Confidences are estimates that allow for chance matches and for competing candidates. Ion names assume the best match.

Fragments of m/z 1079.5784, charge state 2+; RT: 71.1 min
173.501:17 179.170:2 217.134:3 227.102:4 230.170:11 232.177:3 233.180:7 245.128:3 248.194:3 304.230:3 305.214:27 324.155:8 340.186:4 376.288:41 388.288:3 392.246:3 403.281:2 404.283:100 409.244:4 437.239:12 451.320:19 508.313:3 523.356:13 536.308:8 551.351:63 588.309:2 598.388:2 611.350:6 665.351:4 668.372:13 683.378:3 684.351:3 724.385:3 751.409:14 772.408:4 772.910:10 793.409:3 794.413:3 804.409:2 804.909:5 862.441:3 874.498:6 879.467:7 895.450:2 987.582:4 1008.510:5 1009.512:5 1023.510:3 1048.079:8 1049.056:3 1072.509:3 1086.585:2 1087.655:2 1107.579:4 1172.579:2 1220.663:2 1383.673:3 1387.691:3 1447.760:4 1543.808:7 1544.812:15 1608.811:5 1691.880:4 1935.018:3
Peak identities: y1 +K[+304.2071] (451.32), y2 +C[+57.0215] (611.35), y3 +G (668.37), y6 +EQM[+15.9949] (1072.51), y11++ (804.41), b1 +[+304.2071]-V (404.28), b2 +F (551.35), b5 +PPE (874.50), b6 +I (987.58), y4-CH4SO (751.41), y5-CH4SO (879.47), y6-CH4SO (1008.51), y7-CH4SO (1107.58), y8-CH4SO (1220.66), y11-CH4SO (1543.81), y11-CH4SO++ (772.41), a1 (376.29), a2 (523.36), internal-FP-CO (217.13), internal-PE (227.10), internal-FP (245.13), internal-PPE (324.16), internal-PEI (340.19), internal-PPEI (437.24), internal-PPEIV (536.31), internal-PPEIVE (665.35), whole tag (305.21), y6-CH4SO isotope (1009.51)
Sequence: [+304.2071]-VFPPEIVEQM[+15.9949]GC[+57.0215]K[+304.2071]
Match confidence: firm
Formula: C84[13C]14H158N18[15N]4O27S2; Theoretical neutral mass: 2157.1459 Da; Error: -1.7 ppm; Explained intensity: 71%; Bond coverage: 8 of 12; Organism: Rattus norvegicus; Measured neutral mass: 2157.142 Da; Order not shown by the fragments: P3-E5, E8-M10

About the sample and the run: organism=Rattus norvegicus. Conditions of this sample: material: whole brain. The proteins were cleaved with trypsin. Measured on Orbitrap Fusion (HCD).